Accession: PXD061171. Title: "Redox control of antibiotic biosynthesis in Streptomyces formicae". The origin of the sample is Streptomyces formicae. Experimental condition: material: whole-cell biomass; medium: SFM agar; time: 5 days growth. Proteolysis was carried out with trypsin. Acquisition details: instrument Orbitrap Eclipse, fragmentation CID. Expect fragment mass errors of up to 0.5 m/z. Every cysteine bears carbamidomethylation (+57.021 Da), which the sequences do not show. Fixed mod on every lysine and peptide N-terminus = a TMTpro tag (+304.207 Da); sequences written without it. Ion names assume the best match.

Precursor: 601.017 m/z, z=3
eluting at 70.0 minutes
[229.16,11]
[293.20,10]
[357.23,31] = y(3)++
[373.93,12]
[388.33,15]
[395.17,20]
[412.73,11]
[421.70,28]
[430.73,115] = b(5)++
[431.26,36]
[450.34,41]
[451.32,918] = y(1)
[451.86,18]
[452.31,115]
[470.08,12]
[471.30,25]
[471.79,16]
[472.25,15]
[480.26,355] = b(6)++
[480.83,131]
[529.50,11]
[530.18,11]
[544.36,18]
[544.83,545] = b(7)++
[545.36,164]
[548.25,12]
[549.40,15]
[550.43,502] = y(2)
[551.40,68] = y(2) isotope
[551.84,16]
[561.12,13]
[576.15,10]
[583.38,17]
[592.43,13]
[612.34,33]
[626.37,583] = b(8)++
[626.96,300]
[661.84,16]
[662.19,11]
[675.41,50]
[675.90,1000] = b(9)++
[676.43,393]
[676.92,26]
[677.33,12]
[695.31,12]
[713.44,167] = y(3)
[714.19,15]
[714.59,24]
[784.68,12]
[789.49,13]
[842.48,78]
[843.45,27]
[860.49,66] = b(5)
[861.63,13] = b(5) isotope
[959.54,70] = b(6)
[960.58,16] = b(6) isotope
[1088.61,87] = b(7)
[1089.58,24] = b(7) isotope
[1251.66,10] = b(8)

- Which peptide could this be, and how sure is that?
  {"QINEAVEYVK": "near certain"}

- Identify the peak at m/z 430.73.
  Assignment for m/z 430.73: b(5)++, i.e. the first 5 residues (QINEA), charge 2+.

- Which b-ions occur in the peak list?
  b5, b6, b7, b8 and b9.